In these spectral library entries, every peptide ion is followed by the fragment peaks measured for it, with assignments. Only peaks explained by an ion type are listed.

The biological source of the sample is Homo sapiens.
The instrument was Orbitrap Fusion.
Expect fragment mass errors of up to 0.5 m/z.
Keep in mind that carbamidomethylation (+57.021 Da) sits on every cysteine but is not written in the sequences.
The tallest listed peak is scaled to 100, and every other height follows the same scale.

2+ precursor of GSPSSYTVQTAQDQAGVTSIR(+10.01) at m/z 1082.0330
167.01 ... 16% [y1-H2O];
185.07 ... 45% [y1];
329.15 ... 12% [b4];
385.22 ... 17% [y3];
468.28 ... 11% [y4-H2O];
486.30 ... 33% [y4];
561.27 ... 15% [b6-H2O];
578.35 ... 14% [y11++];
642.34 ... 28% [y6];
662.30 ... 19% [b7-H2O];
713.43 ... 29% [y7];
714.30 ... 13% [y7 iso1];
742.31 ... 14% [y14++];
761.31 ... 15% [b8-H2O];
779.33 ... 12% [b8];
841.46 ... 57% [y8];
842.43 ... 12% [y8 iso1];
956.47 ... 35% [y9];
957.41 ... 14% [y9 iso1];
1066.51 ... 13% [y10-H2O];
1084.40 ... 59% [y10];
1085.51 ... 22% [y10 iso1];
1155.51 ... 62% [y11];
1156.54 ... 22% [y11 iso1];
1256.59 ... 92% [y12];
1257.57 ... 38% [y12 iso1];
1366.68 ... 19% [y13-H2O];
1367.60 ... 33% [y13-NH3];
1368.57 ... 20% [y13-NH3 iso1];
1384.66 ... 100% [y13];
1385.60 ... 54% [y13 iso1];
1483.71 ... 43% [y14];
1484.67 ... 27% [y14 iso1];
1584.72 ... 49% [y15];
1585.71 ... 33% [y15 iso1]
Posterior probability: 99%